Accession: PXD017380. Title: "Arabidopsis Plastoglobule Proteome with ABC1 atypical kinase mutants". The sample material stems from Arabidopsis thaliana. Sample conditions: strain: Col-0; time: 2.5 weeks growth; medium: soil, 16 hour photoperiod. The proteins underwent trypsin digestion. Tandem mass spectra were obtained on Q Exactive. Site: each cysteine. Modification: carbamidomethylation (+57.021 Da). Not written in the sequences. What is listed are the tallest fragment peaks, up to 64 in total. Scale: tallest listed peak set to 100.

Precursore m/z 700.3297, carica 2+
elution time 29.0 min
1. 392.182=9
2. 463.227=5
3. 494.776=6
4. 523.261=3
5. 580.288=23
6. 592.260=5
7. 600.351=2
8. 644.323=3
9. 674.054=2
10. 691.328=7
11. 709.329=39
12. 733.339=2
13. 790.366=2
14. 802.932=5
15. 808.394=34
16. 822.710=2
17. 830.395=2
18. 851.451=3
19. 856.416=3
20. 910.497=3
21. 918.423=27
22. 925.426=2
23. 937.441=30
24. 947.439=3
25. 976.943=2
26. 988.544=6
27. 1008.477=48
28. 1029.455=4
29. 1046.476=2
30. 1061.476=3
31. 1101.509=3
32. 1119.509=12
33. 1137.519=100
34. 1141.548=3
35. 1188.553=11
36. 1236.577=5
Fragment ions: b3 (392.182), b4 (463.227), y5 (523.261), y6 (580.288), b5 (592.260), b6 (691.328), y7 (709.329), y8 (808.394), y9 (937.441), y10 (1008.477), y11-H2O (1119.509), y11 (1137.519), y12 (1236.577)
Likeliest peptide: YVEAEVEGGGFSR, probability 99%
Mods: none
Theoretical neutral mass: 1398.6416 Da
Neutral mass: 1398.645 Da
Order taken from the database: G9-R13